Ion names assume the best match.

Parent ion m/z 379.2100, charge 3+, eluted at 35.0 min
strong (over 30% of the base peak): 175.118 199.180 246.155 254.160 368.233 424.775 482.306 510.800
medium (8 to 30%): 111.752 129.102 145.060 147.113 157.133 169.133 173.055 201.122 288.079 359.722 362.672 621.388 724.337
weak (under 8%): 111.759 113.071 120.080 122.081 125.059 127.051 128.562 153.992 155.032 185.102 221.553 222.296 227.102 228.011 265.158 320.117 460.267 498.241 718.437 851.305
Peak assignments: 175.118 y1 +R; 482.306 y4 +PPL; 368.233 y6²⁺ +PR; 424.775 y7²⁺ +L; 510.800 y9²⁺ +GD; 173.055 b2 +N(+0.98)G; 288.079 b3 +D; 718.437 y6-NH3; 359.722 y6-NH3²⁺; 145.060 a2; 254.160 int. PR
Match: N(+0.98)GDLPRPPLR
Match probability: 99%
Chemical formula: C49H82N16O15; Precursor mass error: -5.6 ppm; Bond coverage: 6 of 9; Protein match: Dihydrofolate reductase 2, mitochondrial (DHFR2, Q86XF0); Location: 20-29; Species: Homo sapiens; Order not shown by the fragments: P5-R6, P7-L9

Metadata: The sample was obtained from Homo sapiens. Enzymatic digestion was performed using trypsin. Which fragmentation method? HCD.